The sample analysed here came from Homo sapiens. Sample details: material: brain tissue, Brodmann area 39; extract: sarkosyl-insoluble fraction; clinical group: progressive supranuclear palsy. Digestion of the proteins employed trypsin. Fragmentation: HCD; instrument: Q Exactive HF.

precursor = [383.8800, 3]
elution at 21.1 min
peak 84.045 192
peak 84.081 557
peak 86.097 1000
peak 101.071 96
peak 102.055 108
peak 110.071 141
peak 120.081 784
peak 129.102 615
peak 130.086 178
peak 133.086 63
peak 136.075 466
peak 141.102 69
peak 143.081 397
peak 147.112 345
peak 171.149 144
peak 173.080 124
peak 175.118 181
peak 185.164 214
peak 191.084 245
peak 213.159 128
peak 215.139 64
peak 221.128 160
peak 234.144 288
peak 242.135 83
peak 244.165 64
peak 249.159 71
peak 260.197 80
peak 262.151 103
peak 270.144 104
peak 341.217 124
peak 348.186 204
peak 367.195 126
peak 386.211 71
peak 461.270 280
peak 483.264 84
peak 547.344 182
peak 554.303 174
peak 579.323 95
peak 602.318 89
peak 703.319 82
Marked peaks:
84.045	immonium E-H2O
84.081	immonium K-NH3
86.097	immonium L/I
101.071	immonium Q
102.055	immonium E
120.081	immonium F
129.102	y1-H2O
130.086	y1-NH3
147.112	y1
234.144	y2
348.186	y3
461.270	y4
Candidate: FKQEGVLNSK, probability 90%
Modifications: none | Molecular formula: C51H84N14O16 | Monoisotopic mass: 1148.6190 Da | Matched intensity: 54% | Cleavages seen: 4 of 9 | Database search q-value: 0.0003 | Protein's organism: Homo sapiens | Neutral mass: 1148.618 Da | Order taken from the database: F1-V6